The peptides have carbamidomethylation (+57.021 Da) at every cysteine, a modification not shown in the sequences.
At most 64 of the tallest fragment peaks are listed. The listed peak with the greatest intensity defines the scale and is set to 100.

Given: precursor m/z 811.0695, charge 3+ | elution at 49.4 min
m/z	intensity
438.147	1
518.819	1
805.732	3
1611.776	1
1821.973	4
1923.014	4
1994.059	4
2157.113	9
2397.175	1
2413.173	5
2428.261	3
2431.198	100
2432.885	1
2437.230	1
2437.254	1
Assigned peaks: y15 = 1821.973, y16 = 1923.014, y17 = 1994.059, y18 = 2157.113, b3 = 438.147, p = 2431.198
Interpretation: NCYATPTEDKTDPVKYFIIR (0.60)

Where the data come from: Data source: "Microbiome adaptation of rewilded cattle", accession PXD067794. The analysed material came from Bos taurus. Sample details: material: feces; setting: rewilded free-ranging herd, forest and coastal foraging; extract: microbial cell protein, in-gel tryptic digest. Enzyme: trypsin. Source instrument: timsTOF Pro.